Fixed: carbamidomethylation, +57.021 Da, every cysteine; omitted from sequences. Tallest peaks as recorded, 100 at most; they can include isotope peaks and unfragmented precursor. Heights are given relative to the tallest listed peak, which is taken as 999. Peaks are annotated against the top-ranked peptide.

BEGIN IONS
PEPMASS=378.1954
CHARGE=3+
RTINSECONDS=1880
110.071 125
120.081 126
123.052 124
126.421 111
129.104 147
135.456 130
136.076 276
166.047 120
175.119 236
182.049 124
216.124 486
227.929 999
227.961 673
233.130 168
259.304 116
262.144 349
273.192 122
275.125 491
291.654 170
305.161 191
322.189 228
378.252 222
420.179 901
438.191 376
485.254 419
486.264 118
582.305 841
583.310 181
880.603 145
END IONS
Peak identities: y_1 (175.119), y_2 (322.189), y_3 (485.254), y_4 (582.305), y_4++ (291.654), b_2 (275.125), b_3 (438.191), y_2-NH3 (305.161), b_3-H2O (420.179), imm. H (110.071), imm. F (120.081), imm. Y (136.076), y_4 13C (583.310)
Assignment: HHYIPYFR
Certainty: 0.99
Chemical formula: C56H73N15O11
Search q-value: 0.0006
Measured neutral mass: 1131.564 Da
Order taken from the database: none

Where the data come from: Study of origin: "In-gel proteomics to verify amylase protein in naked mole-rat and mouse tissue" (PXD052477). The study covers Mus musculus and Heterocephalus glaber. Sample details: extract: in-gel tryptic digest. Peptides were produced with trypsin as the protease. Instrument and fragmentation method: Orbitrap Exploris 480, HCD.